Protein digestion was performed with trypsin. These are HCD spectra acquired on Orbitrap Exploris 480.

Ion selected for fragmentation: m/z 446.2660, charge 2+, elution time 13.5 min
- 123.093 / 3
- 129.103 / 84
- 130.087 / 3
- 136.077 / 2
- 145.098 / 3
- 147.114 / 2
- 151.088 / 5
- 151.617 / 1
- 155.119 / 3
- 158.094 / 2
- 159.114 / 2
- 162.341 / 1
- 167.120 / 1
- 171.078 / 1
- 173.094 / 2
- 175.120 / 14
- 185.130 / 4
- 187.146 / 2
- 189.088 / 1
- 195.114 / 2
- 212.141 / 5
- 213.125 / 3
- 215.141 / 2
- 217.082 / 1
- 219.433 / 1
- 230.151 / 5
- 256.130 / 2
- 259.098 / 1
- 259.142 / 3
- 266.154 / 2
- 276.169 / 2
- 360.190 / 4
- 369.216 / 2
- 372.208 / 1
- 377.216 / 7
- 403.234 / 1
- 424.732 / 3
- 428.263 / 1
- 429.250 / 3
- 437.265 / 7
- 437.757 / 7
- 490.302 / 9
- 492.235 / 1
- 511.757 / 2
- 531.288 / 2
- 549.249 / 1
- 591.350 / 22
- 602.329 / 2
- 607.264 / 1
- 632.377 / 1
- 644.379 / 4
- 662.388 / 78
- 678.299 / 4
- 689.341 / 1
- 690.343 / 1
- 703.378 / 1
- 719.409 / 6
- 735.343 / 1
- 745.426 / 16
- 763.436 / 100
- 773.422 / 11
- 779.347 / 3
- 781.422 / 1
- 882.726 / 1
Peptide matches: {"KTATITTR": "firm"}
PTMs: none
Molecular formula: C37H70N12O13
Precursor mass error: -1.2 ppm
Intensity explained: 63%
Backbone bonds with an ion: 7 of 7
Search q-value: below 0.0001
Precursor neutral mass: 890.517 Da
Order not fixed by the main ion series: none
Marked peaks: {"y1": 175.120, "y2": 276.169, "y3": 377.216, "y4": 490.302, "y5": 591.350, "y6": 662.388, "y7": 763.436, "b2": 230.151, "y1-NH3": 158.094, "y2-NH3": 259.142, "y3-NH3": 360.190, "y6-H2O": 644.379, "y7-H2O": 745.426, "b2-H2O": 212.141, "b2-NH3": 213.125, "precursor-H2O 2+": 437.265, "precursor-NH3 2+": 437.757, "int TA-CO": 145.098, "int TA": 173.094, "int TI-CO": 187.146, "int TI": 215.141}